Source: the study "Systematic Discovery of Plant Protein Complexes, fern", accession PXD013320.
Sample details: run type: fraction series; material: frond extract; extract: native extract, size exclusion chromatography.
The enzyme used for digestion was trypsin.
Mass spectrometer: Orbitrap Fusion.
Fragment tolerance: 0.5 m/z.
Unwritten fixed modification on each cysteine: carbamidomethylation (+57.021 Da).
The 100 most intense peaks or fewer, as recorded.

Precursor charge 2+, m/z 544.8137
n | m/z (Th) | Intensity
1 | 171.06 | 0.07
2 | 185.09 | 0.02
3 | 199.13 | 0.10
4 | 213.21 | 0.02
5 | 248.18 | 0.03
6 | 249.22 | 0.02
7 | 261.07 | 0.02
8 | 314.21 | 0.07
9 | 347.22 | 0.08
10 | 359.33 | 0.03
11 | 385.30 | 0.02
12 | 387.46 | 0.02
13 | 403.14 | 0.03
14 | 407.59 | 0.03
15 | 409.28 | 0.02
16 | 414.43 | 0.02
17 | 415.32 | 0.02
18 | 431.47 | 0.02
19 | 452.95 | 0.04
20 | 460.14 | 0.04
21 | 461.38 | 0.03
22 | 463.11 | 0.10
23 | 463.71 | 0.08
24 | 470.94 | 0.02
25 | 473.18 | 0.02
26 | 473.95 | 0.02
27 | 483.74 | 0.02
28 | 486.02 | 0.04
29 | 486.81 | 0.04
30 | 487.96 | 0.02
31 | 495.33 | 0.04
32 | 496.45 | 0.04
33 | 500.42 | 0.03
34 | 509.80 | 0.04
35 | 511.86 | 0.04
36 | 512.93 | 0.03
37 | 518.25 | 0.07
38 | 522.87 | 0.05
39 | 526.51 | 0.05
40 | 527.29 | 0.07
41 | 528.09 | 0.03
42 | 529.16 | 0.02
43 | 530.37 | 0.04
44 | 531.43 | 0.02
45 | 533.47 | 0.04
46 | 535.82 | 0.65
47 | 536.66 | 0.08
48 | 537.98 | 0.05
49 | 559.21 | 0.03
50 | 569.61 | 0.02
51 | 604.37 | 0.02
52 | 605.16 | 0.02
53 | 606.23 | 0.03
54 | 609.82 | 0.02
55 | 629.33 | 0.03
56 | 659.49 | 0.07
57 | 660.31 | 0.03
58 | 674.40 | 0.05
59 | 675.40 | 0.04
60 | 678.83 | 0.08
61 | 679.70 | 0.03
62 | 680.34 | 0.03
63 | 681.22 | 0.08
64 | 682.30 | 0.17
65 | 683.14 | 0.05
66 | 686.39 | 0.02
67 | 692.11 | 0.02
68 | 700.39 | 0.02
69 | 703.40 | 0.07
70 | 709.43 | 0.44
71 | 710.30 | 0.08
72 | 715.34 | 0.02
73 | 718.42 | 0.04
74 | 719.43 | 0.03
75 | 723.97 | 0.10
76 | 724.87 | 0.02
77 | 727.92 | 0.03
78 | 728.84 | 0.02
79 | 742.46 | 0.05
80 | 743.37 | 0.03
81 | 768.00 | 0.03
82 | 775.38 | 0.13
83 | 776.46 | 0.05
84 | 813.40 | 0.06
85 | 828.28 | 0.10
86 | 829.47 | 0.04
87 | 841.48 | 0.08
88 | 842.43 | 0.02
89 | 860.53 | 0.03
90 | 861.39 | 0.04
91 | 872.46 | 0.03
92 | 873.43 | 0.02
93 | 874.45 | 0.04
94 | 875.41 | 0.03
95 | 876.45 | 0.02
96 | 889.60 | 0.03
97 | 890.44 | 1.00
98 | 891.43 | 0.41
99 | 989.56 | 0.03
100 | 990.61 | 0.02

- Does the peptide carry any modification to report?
  None to report.

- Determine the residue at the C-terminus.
  The residue is lysine (K).

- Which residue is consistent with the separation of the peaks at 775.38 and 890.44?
  gap=115.06; residue=aspartate (D); residue mass=115.03

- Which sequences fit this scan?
  #1 VVDTDVLVTK [almost certain]

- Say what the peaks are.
  248.18 → y2
347.22 → y3
674.40 → y6
775.38 → y7
890.44 → y8
989.56 → y9
199.13 → b2
314.21 → b3
629.33 → b6
742.46 → b7
841.48 → b8
872.46 → y8-H2O
535.82 → prec-H2O++
743.37 → b7 isotope
776.46 → y7 isotope
842.43 → b8 isotope
891.43 → y8 isotope
990.61 → y9 isotope

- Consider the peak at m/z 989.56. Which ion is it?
  m/z 989.56 = y9; the last 9 residues (VDTDVLVTK), charge 1+.

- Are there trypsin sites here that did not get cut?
  Zero.

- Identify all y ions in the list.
  y2, y3, y6, y7, y8 and y9.

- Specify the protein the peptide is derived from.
  glycerophosphodiester phosphodiesterase (KP509_08G056600, A0A8T2UE80), residues 604 to 613.